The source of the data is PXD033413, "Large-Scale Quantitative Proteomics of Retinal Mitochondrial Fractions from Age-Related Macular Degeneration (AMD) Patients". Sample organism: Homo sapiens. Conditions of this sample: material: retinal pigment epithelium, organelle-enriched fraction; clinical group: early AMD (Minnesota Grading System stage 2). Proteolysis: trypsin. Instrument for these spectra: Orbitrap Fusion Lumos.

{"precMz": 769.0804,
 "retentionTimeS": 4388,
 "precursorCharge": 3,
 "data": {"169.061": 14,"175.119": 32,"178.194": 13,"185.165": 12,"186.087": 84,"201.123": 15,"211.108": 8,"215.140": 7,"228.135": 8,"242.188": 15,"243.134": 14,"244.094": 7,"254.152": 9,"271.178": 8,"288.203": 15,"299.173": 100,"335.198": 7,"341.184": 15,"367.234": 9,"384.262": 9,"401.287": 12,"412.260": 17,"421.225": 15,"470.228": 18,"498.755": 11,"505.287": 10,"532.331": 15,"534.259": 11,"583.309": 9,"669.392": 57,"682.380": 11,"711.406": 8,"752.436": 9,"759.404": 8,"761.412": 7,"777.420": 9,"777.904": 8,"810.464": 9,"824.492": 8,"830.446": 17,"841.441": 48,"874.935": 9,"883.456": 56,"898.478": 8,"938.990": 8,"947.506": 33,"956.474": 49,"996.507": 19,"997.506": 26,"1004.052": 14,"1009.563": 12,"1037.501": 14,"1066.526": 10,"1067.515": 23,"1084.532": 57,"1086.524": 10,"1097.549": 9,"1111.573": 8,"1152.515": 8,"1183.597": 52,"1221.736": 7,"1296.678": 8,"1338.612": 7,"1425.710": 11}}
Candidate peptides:
1. ANLLKPDKEIVQDGDHMIIR (confidence 99%)
Molecular formula: C100H169N29O31S
Monoisotopic mass: 2304.2260 Da
Error: -2.9 ppm
Bond coverage: 17 of 19
Organism: Homo sapiens
Precursor neutral mass: 2304.219 Da
Order not shown by the fragments: A1-N2, P6-D7
Identified fragments: 175.119 (y1) | 288.203 (y2) | 401.287 (y3) | 532.331 (y4) | 669.392 (y5) | 335.198 (y5 2+) | 841.441 (y7) | 421.225 (y7 2+) | 956.474 (y8) | 1084.532 (y9) | 1183.597 (y10) | 1296.678 (y11) | 1425.710 (y12) | 777.420 (y13 2+) | 883.456 (y15 2+) | 947.506 (y16 2+) | 1004.052 (y17 2+) | 186.087 (b2) | 299.173 (b3) | 412.260 (b4) | 752.436 (b7) | 1009.563 (b9) | 505.287 (b9 2+) | 1221.736 (b11) | 761.412 (b14 2+) | 384.262 (y3-NH3) | 470.228 (y8-NH3 2+) | 1066.526 (y9-H2O) | 1067.515 (y9-NH3) | 534.259 (y9-NH3 2+) | 874.935 (y15-NH3 2+) | 938.990 (y16-NH3 2+) | 169.061 (b2-NH3) | 271.178 (a3) | 215.140 (int(EI-CO)) | 228.135 (int(NL)) | 242.188 (int(LK)) | 243.134 (int(EI)) | 244.094 (int(QD)) | 341.184 (int(KPD)) | 583.309 (int(PDKEI)) | 682.380 (int(PDKEIV))